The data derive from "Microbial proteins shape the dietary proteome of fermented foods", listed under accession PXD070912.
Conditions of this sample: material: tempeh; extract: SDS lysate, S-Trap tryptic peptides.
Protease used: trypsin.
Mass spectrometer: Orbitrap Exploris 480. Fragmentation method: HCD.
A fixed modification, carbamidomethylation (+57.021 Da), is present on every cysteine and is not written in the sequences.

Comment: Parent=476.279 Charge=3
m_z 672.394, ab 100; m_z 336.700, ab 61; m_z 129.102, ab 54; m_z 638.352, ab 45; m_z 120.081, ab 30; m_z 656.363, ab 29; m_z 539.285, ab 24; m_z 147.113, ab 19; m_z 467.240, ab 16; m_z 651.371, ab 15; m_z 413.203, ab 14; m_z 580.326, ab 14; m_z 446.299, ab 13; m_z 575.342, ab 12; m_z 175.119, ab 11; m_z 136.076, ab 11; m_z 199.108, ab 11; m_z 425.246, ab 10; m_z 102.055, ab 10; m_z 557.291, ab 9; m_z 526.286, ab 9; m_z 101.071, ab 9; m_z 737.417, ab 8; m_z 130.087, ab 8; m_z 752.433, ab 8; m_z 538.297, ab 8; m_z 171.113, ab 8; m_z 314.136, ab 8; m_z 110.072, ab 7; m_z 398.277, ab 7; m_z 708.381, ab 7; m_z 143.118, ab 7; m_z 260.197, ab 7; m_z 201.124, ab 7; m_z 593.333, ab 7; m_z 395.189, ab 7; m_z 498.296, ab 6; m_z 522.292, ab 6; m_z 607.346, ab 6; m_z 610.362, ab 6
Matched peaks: none made
Candidate peptides: unknown
Precursor neutral mass: 1425.815 Da